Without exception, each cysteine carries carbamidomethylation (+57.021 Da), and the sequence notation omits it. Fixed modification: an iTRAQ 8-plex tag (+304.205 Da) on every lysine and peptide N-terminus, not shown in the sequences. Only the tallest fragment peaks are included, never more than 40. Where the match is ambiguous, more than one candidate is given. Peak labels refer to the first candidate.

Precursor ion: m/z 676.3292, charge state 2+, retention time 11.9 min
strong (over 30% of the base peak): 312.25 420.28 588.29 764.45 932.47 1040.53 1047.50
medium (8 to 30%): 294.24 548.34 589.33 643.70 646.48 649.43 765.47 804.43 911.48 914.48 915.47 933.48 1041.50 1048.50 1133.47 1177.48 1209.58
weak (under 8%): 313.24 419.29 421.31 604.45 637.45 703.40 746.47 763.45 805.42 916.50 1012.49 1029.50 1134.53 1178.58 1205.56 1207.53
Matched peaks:
312.25 → y2+
588.29 → y4+
703.40 → y5+
804.43 → y6+
932.47 → y7+
420.28 → b1+
548.34 → b2+
649.43 → b3+
764.45 → b4+
911.48 → b5+
1040.53 → b6+
1177.48 → b7+
294.24 → y2-H2O+
914.48 → y7-H2O+
915.47 → y7-NH3+
746.47 → b4-H2O+
1012.49 → a6+
421.31 → b1+ iso1
589.33 → y4+ iso1
765.47 → b4+ iso1
805.42 → y6+ iso1
916.50 → y7-NH3+ iso1
933.48 → y7+ iso1
1041.50 → b6+ iso1
1178.58 → b7+ iso1
Peptide call: DQTDFEHR (high, 99%)
PTMs: only the fixed ones; Mass error: -2.4 ppm; Bonds covered: 7 of 7; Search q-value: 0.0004; From protein: ATP-dependent 6-phosphofructokinase, muscle type (Pfkm, P47858); Residues: 728-735; Neutral mass: 1350.644 Da

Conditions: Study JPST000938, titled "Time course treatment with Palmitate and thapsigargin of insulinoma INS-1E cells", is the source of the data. The sample material stems from Rattus rattus. Sample conditions: material: INS-1E insulinoma cells; strain: INS-1E. Peptides were produced with trypsin as the protease. How were the spectra acquired? On LTQ Orbitrap Velos, using CID. Fragment tolerance: 0.5 m/z.